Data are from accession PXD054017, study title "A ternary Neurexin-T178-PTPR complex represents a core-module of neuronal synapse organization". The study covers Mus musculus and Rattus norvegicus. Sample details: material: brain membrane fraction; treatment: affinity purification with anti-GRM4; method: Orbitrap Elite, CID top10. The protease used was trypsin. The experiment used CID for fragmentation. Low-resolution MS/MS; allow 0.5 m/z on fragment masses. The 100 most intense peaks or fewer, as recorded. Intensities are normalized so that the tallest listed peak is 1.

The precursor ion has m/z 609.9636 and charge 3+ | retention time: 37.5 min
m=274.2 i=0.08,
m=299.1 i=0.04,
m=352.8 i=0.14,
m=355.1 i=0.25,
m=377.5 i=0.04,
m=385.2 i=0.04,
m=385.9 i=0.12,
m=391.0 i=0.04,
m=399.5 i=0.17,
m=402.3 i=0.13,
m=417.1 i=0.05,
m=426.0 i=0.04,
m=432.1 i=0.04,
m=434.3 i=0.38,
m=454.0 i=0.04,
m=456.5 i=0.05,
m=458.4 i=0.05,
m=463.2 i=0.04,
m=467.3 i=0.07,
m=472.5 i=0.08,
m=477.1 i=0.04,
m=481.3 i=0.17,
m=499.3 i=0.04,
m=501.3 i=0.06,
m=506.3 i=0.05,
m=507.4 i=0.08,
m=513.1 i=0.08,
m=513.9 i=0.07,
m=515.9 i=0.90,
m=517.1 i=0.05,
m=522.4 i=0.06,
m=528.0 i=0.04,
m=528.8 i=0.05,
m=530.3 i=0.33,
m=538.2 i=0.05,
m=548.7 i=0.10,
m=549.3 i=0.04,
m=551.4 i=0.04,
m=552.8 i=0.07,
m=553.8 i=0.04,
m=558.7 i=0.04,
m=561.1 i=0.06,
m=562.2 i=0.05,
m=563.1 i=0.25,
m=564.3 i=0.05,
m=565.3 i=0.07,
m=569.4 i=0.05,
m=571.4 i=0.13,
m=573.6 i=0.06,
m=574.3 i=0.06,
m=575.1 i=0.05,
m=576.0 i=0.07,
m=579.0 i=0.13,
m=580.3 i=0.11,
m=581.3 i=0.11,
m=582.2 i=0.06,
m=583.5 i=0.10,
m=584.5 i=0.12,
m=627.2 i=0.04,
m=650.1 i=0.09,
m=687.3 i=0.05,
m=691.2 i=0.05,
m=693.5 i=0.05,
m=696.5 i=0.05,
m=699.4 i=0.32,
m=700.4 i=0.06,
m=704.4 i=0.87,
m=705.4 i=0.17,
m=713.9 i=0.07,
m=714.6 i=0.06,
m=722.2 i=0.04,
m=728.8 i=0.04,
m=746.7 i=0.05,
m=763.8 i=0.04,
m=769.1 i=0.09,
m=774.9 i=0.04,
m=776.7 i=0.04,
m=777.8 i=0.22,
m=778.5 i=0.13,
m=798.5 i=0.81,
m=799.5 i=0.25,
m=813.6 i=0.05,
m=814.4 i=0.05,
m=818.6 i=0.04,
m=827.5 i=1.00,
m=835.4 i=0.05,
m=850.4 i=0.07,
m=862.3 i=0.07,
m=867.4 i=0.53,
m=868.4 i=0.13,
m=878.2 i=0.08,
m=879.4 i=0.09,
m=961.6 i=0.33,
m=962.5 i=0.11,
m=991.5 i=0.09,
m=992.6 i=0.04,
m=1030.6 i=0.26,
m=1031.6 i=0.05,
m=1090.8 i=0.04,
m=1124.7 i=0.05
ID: VRAEDAGVYYC(+71.04)QQVR - 90%
Modifications: propionamide on C11
Monoisotopic mass: 1826.8734 Da
Cleavages seen: 9 of 14
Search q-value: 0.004
Species: Rattus norvegicus
Order not fixed by the main ion series: V1-D5, A6-G7
Fragment matches:
- y2, 274.2
- y5 2+, 352.8
- y3, 402.3
- y6 2+, 434.3
- b9 2+, 481.3
- y7 2+, 515.9
- y4, 530.3
- b10 2+, 563.1
- y8 2+, 565.3
- b5, 571.4
- b11 2+, 650.1
- b7, 699.4
- b7 isotope, 700.4
- y5, 704.4
- y5 isotope, 705.4
- b12 2+, 713.9
- b13-H2O 2+, 769.1
- b13 2+ or y13-H2O 2+, 777.8
- b8, 798.5
- b8 isotope, 799.5
- b14 2+, 827.5
- y6-NH3, 850.4
- y6, 867.4
- y6 isotope, 868.4
- b9, 961.6
- b9 isotope, 962.5
- y7, 1030.6
- y7 isotope, 1031.6